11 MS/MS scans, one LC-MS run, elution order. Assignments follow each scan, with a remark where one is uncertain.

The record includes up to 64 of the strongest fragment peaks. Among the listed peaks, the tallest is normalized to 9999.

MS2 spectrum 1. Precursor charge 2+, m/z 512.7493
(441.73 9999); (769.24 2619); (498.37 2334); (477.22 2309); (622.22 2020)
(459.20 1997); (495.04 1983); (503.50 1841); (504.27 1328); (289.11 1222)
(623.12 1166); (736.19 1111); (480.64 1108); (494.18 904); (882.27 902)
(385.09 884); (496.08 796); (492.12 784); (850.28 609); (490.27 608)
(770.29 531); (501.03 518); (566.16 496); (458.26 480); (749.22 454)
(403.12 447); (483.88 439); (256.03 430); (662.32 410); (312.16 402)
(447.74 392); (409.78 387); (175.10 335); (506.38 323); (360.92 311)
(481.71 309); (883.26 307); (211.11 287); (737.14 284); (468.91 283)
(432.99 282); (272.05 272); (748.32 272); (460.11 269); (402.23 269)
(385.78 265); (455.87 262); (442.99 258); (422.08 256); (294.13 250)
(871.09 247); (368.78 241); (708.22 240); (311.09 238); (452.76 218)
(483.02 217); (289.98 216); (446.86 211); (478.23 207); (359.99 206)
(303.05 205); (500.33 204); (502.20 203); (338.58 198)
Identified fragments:
175.10,y1
289.11,y2
402.23,y3
459.20,y4
622.22,y5
769.24,y6
882.27,y7
441.73,y7++
477.22,y8++
256.03,b3
403.12,b4
566.16,b5
736.19,b7
850.28,b8
272.05,y2-NH3
708.22,a7
385.09,b4-H2O or y6++
503.50,precursor-H2O++
460.11,y4 isotope
737.14,b7 isotope
770.29,y6 isotope
883.26,y7 isotope
Hits:
1) AALM(+15.99)M(+31.99)GINR, good

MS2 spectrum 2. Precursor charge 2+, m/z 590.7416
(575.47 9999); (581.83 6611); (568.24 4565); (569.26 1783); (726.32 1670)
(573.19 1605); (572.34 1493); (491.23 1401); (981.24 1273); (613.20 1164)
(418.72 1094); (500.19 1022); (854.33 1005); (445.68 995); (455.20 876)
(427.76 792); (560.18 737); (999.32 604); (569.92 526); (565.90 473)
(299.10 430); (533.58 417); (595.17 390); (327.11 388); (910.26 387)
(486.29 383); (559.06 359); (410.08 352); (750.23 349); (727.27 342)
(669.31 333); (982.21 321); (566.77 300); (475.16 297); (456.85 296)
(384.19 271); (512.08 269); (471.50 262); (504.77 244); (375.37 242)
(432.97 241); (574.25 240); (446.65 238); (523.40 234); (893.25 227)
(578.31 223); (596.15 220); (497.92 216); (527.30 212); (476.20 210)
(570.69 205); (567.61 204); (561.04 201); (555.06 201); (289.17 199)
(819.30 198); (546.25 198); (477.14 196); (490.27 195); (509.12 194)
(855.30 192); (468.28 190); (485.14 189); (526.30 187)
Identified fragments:
560.18,y4
893.25,y7
999.32,b9
500.19,b9++
750.23,b7-H2O
910.26,b8-H2O
981.24,b9-H2O
581.83,precursor-H2O++
561.04,y4 isotope
982.21,b9-H2O isotope
Hits:
1) EGTPHVM(+15.99)C(+57.02)AY, firm

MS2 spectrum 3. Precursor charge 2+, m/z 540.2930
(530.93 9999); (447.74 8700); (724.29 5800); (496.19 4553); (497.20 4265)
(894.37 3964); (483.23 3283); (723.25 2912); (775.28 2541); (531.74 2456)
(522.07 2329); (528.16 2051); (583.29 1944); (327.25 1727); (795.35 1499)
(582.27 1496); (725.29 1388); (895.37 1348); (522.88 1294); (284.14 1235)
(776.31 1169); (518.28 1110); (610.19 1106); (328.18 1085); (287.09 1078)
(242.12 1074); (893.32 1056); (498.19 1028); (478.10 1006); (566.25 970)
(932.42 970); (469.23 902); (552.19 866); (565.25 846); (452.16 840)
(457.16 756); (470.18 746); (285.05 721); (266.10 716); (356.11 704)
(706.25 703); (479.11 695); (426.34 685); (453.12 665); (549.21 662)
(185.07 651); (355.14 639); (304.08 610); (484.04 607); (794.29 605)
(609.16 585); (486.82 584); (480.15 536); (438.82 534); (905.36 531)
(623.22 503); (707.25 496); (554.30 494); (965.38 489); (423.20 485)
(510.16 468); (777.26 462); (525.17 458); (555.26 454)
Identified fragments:
583.29,y4
795.35,y6
894.37,y7
447.74,y7++
965.38,y8
483.23,y8++
185.07,b2
284.14,b3
496.19,b5
565.25,y4-H2O
566.25,y4-NH3
266.10,b3-H2O
530.93,precursor-H2O++
895.37,y7 isotope
Hits:
1) LAVDPHRDR picked at isotope +1, good

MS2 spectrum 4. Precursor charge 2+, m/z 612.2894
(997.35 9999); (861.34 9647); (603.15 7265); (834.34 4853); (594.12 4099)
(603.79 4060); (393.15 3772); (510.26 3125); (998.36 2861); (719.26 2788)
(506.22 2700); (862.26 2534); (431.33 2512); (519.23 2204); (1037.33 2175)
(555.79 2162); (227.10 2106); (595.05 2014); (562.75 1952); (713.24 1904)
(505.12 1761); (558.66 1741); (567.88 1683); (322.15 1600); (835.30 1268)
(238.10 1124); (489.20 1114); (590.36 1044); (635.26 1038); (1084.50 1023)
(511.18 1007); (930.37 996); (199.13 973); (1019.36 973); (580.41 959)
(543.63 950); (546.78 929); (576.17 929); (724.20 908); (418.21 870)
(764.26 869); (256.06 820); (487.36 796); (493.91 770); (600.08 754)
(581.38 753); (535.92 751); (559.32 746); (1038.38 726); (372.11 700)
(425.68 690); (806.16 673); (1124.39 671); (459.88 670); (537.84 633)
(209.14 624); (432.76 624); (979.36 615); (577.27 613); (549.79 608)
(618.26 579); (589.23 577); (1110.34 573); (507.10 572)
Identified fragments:
322.15,y2
393.15,y3
506.22,y4
635.26,y5
764.26,y6
1037.33,y8
519.23,y8++
1124.39,y9
562.75,y9++
589.23,b5
489.20,y4-NH3
618.26,y5-NH3
1019.36,y8-H2O
510.26,y8-H2O++
603.15,precursor-H2O++
507.10,y4 isotope
1038.38,y8 isotope
Hits:
1) VSC(+57.02)P(+15.99)EEIAFR, tentative

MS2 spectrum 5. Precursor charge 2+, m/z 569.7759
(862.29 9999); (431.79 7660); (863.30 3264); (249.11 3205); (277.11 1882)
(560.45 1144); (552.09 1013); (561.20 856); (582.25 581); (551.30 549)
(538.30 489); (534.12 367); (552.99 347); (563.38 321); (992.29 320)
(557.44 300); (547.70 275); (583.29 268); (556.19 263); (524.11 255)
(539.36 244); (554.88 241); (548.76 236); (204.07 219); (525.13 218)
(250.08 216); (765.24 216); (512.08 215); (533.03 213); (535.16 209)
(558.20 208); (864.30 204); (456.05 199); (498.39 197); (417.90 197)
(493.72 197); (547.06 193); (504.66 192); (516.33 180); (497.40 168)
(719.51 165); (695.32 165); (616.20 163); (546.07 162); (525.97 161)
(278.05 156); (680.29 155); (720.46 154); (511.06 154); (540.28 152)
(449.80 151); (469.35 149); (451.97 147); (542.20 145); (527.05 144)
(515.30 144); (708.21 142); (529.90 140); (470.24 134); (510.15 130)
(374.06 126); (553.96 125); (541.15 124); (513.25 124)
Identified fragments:
561.20,y5
765.24,y7
862.29,y8
431.79,y8++
277.11,b2
992.29,b9
249.11,a2
560.45,precursor-H2O++
863.30,y8 isotope
Hits:
1) M(+31.99)IPGFEDGIK, good

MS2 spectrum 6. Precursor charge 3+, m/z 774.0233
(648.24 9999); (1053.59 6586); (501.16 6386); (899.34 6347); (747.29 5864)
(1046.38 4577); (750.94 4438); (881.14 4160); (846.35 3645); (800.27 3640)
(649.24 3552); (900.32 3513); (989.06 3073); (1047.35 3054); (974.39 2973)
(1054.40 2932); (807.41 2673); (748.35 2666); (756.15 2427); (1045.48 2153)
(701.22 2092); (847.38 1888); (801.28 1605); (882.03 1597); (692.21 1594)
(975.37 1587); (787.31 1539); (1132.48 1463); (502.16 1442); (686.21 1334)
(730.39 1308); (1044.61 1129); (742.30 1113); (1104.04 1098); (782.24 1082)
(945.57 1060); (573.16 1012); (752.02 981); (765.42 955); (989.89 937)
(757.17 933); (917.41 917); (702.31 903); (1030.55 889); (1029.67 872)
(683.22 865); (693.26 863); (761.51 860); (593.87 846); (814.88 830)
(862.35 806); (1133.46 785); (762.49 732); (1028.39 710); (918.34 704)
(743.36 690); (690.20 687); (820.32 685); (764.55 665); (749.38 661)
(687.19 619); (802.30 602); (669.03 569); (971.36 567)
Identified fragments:
692.21,y6
593.87,y10++
750.94,y12++
501.16,y12+++
881.14,y14++
945.57,y15++
989.06,y16++
1053.59,y17++
1104.04,y18++
820.32,b7
814.88,b13++
917.41,y8-H2O
971.36,b16-H2O++
807.41,y7 or y13++
Hits:
1) ITESEFLWQHNQDP(+15.99)M(+15.99)AVDK, tentative
2) ITESEFLW(+15.99)QHNQDPM(+15.99)AVDK, speculative
The fragments leave the site open.

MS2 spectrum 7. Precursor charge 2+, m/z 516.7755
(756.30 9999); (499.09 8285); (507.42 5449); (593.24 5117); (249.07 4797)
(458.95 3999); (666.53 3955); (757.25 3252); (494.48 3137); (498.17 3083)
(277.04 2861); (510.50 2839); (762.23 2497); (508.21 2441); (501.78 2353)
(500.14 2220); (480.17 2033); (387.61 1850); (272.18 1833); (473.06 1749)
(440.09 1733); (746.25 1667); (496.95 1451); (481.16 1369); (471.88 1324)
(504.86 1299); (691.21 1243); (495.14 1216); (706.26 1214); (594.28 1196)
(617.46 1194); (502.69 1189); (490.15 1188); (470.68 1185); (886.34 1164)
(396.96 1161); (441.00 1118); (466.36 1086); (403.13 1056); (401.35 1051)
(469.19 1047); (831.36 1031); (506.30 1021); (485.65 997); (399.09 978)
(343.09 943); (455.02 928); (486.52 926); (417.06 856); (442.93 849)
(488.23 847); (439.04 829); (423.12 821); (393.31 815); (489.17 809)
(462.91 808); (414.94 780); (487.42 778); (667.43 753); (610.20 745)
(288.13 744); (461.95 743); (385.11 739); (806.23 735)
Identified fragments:
423.12,y3
593.24,y5
756.30,y6
277.04,b2
440.09,b3
610.20,b5
886.34,b7
249.07,a2
507.42,precursor-H2O++
594.28,y5 isotope
757.25,y6 isotope
Hits:
1) M(+31.99)LYGLIYK, good

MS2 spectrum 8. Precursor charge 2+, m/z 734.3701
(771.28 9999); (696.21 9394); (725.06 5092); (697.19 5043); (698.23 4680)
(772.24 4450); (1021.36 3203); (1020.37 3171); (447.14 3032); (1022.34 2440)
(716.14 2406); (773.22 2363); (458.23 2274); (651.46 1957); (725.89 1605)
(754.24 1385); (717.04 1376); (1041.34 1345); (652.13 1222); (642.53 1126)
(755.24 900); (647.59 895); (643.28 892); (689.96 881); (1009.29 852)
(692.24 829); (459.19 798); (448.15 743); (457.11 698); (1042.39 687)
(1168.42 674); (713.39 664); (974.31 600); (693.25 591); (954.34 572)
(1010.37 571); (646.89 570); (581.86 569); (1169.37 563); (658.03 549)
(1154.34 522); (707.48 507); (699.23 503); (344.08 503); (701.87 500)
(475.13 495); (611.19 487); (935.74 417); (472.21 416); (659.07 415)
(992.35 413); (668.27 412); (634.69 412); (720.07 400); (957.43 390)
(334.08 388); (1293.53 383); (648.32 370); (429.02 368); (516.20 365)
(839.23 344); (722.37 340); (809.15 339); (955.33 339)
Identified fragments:
458.23,y4
692.24,y6
839.23,y7
954.34,y8
1041.34,y9
1154.34,y10
1009.29,b9
344.08,y3-NH3
611.19,b6-NH3
992.35,b9-NH3
725.06,precursor-H2O++
459.19,y4 isotope
955.33,y8 isotope
1010.37,b9 isotope
1042.39,y9 isotope
Hits:
1) QALLSDFSM(+15.99)PSVR picked at isotope +1, fair

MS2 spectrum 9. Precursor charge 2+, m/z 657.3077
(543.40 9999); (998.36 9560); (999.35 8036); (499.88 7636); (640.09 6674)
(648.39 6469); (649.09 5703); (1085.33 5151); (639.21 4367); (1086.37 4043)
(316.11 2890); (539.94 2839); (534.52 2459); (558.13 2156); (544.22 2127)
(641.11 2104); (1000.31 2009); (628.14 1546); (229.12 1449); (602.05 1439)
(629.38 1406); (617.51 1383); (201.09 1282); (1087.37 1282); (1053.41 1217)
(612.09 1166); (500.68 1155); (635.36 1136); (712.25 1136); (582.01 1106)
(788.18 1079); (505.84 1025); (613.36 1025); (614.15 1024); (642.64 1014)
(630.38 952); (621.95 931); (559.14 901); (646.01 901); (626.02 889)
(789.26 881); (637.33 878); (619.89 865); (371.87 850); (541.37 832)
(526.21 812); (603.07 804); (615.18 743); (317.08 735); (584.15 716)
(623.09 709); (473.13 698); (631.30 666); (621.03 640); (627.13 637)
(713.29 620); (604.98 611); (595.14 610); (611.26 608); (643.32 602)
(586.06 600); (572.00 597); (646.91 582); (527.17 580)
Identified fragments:
473.13,y3
602.05,y4
788.18,y5
998.36,y7
499.88,y7++
1085.33,y8
543.40,y8++
229.12,b2
316.11,b3
526.21,b5
712.25,b6
584.15,y4-H2O
201.09,a2
648.39,precursor-H2O++
649.09,precursor-NH3++
713.29,b6 isotope
1086.37,y8 isotope
Hits:
1) DLSPLWEM(+31.99)YK, good

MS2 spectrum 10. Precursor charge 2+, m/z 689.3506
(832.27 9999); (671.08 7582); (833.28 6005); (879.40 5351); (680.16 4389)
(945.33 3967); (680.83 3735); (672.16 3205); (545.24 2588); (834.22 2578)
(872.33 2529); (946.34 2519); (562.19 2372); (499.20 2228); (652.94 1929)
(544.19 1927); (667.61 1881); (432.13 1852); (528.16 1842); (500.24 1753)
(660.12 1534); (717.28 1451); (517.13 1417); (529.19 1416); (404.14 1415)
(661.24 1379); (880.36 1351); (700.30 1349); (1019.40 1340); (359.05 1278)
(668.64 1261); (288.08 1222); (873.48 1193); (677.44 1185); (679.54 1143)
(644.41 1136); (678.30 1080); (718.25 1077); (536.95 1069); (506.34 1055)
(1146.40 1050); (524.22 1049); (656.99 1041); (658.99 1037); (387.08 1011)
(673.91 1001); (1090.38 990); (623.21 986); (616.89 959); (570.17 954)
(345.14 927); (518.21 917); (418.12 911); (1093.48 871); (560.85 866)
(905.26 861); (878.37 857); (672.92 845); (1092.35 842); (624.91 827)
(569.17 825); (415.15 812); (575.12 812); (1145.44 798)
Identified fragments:
345.14,y3
544.19,y5
700.30,y7
872.33,y9
1019.40,y10
1090.38,y11
288.08,b2
359.05,b3
905.26,b9
1146.40,b11
545.24,b5-H2O
660.12,b6-H2O
717.28,b7-H2O
680.16,precursor-H2O++
873.48,y9 isotope
Hits:
1) (+26.02)-FNAFGDGVAQLGR, fair

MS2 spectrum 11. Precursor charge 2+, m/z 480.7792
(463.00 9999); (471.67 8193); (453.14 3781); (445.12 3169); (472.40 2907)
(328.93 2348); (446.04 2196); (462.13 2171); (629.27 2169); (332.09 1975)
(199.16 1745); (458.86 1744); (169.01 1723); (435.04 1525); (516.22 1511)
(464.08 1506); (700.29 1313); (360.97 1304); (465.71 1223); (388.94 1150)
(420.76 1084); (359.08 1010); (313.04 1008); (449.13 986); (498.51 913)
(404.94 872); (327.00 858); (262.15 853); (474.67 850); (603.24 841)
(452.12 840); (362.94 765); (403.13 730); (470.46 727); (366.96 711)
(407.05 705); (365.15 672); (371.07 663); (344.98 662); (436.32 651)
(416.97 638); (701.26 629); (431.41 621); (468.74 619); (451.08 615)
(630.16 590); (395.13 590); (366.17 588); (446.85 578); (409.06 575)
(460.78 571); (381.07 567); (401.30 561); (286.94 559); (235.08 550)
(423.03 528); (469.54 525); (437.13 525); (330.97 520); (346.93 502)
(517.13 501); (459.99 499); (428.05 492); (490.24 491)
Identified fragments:
700.29,b6
332.09,b2 or y4
445.12,b3 or y5
516.22,y6 or b4
629.27,y7 or b5
471.67,precursor-H2O++
701.26,b6 isotope
Hits:
1) LW(+31.99)LALAGGK, good

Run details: Sampled organism(s): Escherichia coli. Conditions of this sample: method: C18 nanoLC, Orbitrap Fusion Lumos, positive mode, DDA CID. The sample was digested using trypsin. Fragmented by CID. Fragment masses are of low resolution, good to about 0.5 m/z.